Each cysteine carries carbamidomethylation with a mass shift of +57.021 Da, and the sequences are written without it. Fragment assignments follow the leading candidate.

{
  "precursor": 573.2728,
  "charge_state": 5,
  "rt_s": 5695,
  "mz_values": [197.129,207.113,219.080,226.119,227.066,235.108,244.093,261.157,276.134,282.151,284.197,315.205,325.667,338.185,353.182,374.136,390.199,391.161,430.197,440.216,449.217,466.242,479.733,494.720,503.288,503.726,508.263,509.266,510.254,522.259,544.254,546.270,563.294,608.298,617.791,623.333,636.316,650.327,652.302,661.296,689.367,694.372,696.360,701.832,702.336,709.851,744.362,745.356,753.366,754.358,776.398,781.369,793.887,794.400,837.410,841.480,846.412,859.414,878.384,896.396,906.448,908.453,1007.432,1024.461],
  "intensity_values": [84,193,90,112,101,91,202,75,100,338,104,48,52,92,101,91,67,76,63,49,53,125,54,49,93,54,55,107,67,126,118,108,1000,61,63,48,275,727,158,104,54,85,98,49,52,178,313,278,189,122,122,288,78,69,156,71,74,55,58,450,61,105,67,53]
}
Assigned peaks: 207.113 = int FS-28; 219.080 = int MS; 226.119 = int PQ; 235.108 = int FS; 244.093 = int QD; 276.134 = int FQ; 282.151 = y4(2+); 284.197 = b3; 325.667 = y5(2+); 338.185 = y2; 391.161 = int FQD; 449.217 = y3-17; 466.242 = y3; 503.726 = y8-18(2+); 522.259 = b10(2+); 546.270 = y4-17; 563.294 = y4; 623.333 = b6; 636.316 = b12(2+); 650.327 = y5; 694.372 = b7; 709.851 = b13(2+); 744.362 = b14-18(2+); 753.366 = b14(2+); 781.369 = y6; 837.410 = b16-18(2+); 846.412 = b16(2+); 878.384 = y7-18; 896.396 = y7; 906.448 = b9; 1007.432 = y8-17; 1024.461 = y8
ID: AIVMAHAPDHVEFSVSFQDMSPQYR
Probability: 99%
Also possible: none close
Mods: none | Formula: C127H188N34O38S2 | Monoisotopic mass: 2861.3265 Da | Matched intensity: 68% | Bonds covered: 16 of 24 | Neutral mass: 2861.328 Da | Order not shown by the fragments: A1-V3, M4-H6, P8-D9, V11-E12, V15-S16, Y24-R25

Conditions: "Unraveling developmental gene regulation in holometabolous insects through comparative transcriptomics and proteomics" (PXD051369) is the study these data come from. Origin (species): Bombyx mori. Sample conditions: material: whole animal; time: egg, freshly laid (white); stage: egg. Protease: trypsin. Mass spectrometer Orbitrap Exploris 480, fragmentation HCD.